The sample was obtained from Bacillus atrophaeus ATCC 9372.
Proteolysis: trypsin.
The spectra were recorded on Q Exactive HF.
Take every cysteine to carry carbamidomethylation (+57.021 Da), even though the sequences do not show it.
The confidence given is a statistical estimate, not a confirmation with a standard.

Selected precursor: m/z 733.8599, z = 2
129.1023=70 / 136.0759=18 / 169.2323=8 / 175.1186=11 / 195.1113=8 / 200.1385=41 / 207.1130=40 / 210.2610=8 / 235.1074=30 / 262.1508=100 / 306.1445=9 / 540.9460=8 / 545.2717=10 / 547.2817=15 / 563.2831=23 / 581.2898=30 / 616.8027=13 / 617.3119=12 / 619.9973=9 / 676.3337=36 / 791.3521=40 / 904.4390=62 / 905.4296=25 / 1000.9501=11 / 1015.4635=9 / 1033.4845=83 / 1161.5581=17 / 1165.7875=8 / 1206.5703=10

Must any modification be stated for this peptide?
No reportable modification.

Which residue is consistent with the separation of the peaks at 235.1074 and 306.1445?
Delta = 71.0371; match: alanine (A) (residue mass 71.0371).

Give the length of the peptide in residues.
13 residues in total.

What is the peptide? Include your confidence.
AYAKELDEAVDSR (prob. 0.99)

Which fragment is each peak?
136.0759 = imm Y, 175.1186 = y(1), 200.1385 = internal AK, 207.1130 = a(2), 235.1074 = b(2), 262.1508 = y(2), 306.1445 = b(3), 545.2717 = b(5)-H2O, 547.2817 = y(5), 563.2831 = b(5), 581.2898 = y(10) 2+, 616.8027 = y(11) 2+, 676.3337 = y(6), 791.3521 = y(7), 904.4390 = y(8), 1015.4635 = y(9)-H2O, 1033.4845 = y(9), 1161.5581 = y(10)

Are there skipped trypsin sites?
1 missed, following K4.

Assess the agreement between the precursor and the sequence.
The deviation from the calculated m/z of 733.8597 is +0.2 ppm.

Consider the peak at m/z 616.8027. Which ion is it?
The ion y(11) 2+ accounts for m/z 616.8027: the last 11 residues (AKELDEAVDSR), charge 2+.